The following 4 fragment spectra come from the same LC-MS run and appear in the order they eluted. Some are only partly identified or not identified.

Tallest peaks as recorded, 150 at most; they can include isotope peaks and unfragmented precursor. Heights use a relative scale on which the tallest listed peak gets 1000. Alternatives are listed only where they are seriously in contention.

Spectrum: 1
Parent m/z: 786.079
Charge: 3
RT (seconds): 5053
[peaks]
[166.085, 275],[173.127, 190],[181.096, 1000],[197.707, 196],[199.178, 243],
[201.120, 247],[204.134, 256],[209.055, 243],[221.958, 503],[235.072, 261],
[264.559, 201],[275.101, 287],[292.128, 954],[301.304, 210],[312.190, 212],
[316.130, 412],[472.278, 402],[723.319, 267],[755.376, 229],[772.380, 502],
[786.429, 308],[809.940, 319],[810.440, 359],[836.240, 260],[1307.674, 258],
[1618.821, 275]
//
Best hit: YQVM[+15.9949]SIPTILFFKN[+0.9840]GQPVEK 0.80 / YQVM[+15.9949]SIPTILFFKNGQ[+0.9840]PVEK 0.05
The doubt is over which residue is modified.
Ions assigned for the leading candidate:
292.128  b(2)
772.380  y(7)
472.278  y(4)
810.440  y(14)++ iso1
809.940  y(14)++
275.101  b(2)-NH3
1307.674  y(11)
312.190  internal IPT

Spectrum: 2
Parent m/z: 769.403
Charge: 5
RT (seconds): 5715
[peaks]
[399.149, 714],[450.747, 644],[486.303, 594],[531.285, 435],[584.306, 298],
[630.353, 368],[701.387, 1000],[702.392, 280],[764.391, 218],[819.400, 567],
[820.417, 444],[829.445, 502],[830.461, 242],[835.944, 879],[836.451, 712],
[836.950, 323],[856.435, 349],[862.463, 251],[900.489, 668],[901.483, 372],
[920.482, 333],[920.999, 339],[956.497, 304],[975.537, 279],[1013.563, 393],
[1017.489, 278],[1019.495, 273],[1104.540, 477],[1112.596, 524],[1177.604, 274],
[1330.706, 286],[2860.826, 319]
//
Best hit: RGSITSVQAIYVPADDLTDPAPATAFAHLDATTVLSR via the M+2 peak 0.90
PTMs: none
Backbone bonds with an ion: 9 of 36
Order not fixed by the main ion series: R1-V7, Y11-A21, P22-A25, F26-A27, D30-R37
Ions assigned:
701.387  b(7)
835.944  y(16)++
399.149  internal PADD
836.451  y(16)++ iso1
900.489  b(9)
450.747  b(9)++
1112.596  y(10)
829.445  b(8)
1013.563  b(10)
836.950  y(16)++ iso2
584.306  b(6)-H2O
1330.706  y(12)
702.392  b(7) iso1
975.537  y(9)
1019.495  y(20)-NH3++
862.463  y(8)

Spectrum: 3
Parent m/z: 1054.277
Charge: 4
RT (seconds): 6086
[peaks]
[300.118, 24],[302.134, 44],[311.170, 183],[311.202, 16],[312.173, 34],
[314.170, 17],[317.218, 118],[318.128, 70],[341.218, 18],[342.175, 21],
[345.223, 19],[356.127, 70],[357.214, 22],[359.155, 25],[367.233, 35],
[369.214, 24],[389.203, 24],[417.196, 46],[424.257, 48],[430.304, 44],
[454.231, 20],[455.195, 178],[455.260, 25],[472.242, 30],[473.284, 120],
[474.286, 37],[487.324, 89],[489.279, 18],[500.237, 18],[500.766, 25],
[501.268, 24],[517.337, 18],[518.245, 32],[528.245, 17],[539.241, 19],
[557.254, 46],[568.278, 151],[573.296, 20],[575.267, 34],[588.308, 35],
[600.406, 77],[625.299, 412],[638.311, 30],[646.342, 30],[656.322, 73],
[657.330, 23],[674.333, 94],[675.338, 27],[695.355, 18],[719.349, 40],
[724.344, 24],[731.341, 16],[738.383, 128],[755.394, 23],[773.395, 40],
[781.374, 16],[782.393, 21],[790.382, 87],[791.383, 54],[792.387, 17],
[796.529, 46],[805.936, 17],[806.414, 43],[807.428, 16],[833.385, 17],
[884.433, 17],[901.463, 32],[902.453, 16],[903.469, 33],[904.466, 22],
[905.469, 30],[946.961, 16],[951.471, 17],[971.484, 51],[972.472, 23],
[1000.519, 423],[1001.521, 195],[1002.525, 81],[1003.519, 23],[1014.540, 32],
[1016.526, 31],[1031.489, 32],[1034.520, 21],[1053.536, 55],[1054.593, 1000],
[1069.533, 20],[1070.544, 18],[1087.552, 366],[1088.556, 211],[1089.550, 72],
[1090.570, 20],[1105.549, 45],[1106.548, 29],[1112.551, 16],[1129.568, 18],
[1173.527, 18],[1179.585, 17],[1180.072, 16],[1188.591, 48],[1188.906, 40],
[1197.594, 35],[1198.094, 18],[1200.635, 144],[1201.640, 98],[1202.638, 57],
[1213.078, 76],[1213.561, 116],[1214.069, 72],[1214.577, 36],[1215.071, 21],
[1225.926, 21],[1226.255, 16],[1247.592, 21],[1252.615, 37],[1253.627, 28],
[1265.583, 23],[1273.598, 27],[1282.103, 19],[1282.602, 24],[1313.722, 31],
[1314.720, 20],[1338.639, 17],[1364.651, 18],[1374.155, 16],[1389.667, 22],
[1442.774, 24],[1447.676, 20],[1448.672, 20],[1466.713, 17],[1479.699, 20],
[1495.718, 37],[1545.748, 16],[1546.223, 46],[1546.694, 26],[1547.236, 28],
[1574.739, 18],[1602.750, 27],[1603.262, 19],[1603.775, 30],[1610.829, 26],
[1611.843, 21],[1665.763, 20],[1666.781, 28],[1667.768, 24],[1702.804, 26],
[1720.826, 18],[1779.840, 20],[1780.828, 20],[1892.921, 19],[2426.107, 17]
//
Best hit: NIPNVLSAAEITGADAIHPGYGFLSEN[+0.9840]AHFAEVC[+57.0215]ESIGIK via the M+1 peak 0.60 / NIPNVLSAAEITGADAIHPGYGFLSENAHFAEVC[+57.0215]ESIGIK via the M+2 peak 0.25
Either deamidation, or the instrument picked a heavier isotope.
Ions assigned for the leading candidate:
1087.552  y(10)-H2O
1088.556  y(10)-H2O iso1
311.170  internal PNV
317.218  y(3)
1213.561  y(22)++
1214.069  y(22)++ iso1
1089.550  y(10)-H2O iso2
971.484  b(20)++
424.257  internal IPNV
1546.223  y(29)++
1105.549  y(10)
430.304  y(4)
806.414  y(7)
1252.615  y(11)
1495.718  y(28)++
1214.577  y(22)++ iso2
312.173  internal PNV iso1
1016.526  y(9)-H2O
1603.775  y(30)++ iso2
905.469  y(8)
1106.548  y(10) iso1
1253.627  y(11) iso1
1602.750  y(30)++
1273.598  y(23)-NH3++
1702.804  y(32)++
359.155  internal SAAE
1389.667  y(12)
1034.520  y(9)
1215.071  y(22)++ iso3
1225.926  y(35)+++
1603.262  y(30)++ iso1
695.355  y(12)++
517.337  y(5)
2426.107  y(22)
1338.639  y(24)++
314.170  internal AEI
1374.155  y(25)++
1226.255  y(35)+++ iso1
1545.748  b(30)-H2O++

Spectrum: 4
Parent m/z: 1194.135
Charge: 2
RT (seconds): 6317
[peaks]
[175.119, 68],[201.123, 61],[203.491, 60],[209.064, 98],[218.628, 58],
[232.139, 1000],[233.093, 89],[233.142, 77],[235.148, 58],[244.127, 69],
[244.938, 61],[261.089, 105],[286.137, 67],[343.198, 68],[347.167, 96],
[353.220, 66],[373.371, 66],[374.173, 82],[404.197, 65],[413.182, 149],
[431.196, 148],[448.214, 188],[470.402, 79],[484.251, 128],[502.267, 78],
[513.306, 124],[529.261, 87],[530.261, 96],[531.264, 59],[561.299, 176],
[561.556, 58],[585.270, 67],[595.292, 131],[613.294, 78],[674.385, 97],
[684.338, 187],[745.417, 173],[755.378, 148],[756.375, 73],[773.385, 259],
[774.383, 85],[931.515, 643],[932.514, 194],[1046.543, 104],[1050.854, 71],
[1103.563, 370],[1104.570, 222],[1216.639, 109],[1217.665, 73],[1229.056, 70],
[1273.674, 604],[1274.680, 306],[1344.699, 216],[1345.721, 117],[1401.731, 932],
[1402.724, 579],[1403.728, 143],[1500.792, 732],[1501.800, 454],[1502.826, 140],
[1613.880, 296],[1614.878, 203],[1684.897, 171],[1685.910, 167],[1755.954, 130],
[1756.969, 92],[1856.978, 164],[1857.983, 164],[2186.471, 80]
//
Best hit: EMLGVTAAIVGAGLGDSVALLTDGR via the M+1 peak 0.99
PTMs: none
Backbone bonds with an ion: 22 of 24
Order not fixed by the main ion series: E1-M2, S17-V18
Ions assigned:
232.139  y(2)
1401.731  y(15)
1500.792  y(16)
931.515  y(9)
1273.674  y(13)
1402.724  y(15) iso1
1501.800  y(16) iso1
1103.563  y(11)
1274.680  y(13) iso1
1613.880  y(17)
773.385  b(8)
1104.570  y(11) iso1
1344.699  y(14)
1614.878  y(17) iso1
932.514  y(9) iso1
448.214  y(4)
684.338  b(7)-H2O
561.299  y(5)
745.417  y(7)
1684.897  y(18)
1685.910  y(18) iso1
1857.983  y(20) iso1
1856.978  y(20)
413.182  b(4)-H2O
431.196  b(4)
755.378  b(8)-H2O
1403.728  y(15) iso2
1755.954  y(19)
1216.639  y(12)
261.089  b(2)
1046.543  y(10)
674.385  y(6)
530.261  b(5)
347.167  y(3)
1756.969  y(19) iso1
233.093  a(2)
774.383  b(8) iso1
374.173  b(3)
613.294  b(6)-H2O
502.267  a(5)
233.142  y(2) iso1
756.375  b(8)-H2O iso1
244.127  internal TAA
343.198  internal VTAA
175.119  y(1)
286.137  internal LGD
201.123  internal VT
531.264  b(5) iso1

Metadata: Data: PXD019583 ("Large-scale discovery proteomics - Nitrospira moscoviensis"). Derived from Nitrospira moscoviensis. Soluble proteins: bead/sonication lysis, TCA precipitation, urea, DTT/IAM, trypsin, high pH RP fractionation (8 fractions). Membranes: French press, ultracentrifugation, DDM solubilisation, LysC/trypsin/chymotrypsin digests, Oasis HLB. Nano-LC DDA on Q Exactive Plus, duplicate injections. Conditions of this sample: run type: fraction series; strain: M-1; genome: NZ_CP011801.1; material: cells; medium: NOB mineral salts medium with nitrite; setting: membrane bioreactor, steady state; extract: soluble protein fraction, high pH reversed-phase fractionated; fraction: high pH fraction 7. For digestion, trypsin was used.